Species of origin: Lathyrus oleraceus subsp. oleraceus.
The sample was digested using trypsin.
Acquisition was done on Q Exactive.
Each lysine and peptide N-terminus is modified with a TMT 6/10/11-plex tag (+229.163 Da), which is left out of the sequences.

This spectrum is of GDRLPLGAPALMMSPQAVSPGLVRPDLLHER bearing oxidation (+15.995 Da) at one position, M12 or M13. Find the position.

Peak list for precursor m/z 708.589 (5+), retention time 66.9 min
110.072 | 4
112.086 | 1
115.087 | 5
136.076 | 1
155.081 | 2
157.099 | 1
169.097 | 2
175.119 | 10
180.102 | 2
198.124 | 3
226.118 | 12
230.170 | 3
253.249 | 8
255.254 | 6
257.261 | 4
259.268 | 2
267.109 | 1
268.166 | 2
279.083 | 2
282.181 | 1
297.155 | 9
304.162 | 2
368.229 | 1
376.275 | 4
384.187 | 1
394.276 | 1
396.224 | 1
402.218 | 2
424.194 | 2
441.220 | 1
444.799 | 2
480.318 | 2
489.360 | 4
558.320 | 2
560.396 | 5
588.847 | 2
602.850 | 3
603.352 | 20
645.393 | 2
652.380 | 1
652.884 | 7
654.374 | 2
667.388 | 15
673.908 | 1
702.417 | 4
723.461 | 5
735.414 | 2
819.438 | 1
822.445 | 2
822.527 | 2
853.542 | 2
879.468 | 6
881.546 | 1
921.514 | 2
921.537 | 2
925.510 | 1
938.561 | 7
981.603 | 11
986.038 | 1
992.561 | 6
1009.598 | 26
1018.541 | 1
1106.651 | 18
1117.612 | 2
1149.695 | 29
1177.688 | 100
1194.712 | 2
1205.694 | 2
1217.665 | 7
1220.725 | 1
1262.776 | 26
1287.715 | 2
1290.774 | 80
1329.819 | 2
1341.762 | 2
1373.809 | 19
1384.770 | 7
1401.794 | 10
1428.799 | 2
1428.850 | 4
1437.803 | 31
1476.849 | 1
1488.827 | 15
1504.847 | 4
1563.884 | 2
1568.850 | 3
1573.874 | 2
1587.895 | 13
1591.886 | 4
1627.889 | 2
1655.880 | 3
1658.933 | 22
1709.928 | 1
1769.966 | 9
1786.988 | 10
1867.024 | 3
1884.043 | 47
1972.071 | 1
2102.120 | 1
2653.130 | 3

Fits M12, not M13: b12 at 1437.803 and y19 at 2102.120. Result: site M12, GDRLPLGAPALM(+15.99)MSPQAVSPGLVRPDLLHER.

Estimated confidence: 95%
Next best: GDRLPLGAPALMM(+15.99)SPQAVSPGLVRPDLLHER [5%]
Annotated peaks for the first candidate:
mz,ion
110.072,H immonium
112.086,R-NH3 immonium
155.081,internal-PG
169.097,internal-AP
175.119,y1
198.124,internal-PQ-CO
226.118,internal-PQ
230.170,tag ion
267.109,internal-HE
268.166,internal-PLG
279.083,internal-M(+15.99)M
282.181,internal-PAL
297.155,internal-PQA
304.162,y2
384.187,internal-SPQA
396.224,internal-PQAV
402.218,b2
424.194,y3-NH3
441.220,y3
558.320,b3
654.374,b4-NH3
667.388,y5
819.438,b14-H2O^2
853.542,a6
879.468,y7
881.546,b6
921.537,b7-NH3
938.561,b7
981.603,a8
986.038,y18^2
1009.598,b8
1018.541,y8-NH3
1106.651,b9
1117.612,y9-NH3
1149.695,a10
1177.688,b10
1262.776,a11
1287.715,y11-NH3
1290.774,b11
1373.809,b12-CH4SO
1384.770,y12-NH3
1401.794,y12
1437.803,b12
1488.827,y13
1504.847,b13-CH4SO
1568.850,b13
1587.895,y14
1591.886,b14-CH4SO
1627.889,a14
1655.880,b14
1658.933,y15
1769.966,y16-NH3
1786.988,y16
1867.024,y17-NH3
1884.043,y17
2102.120,y19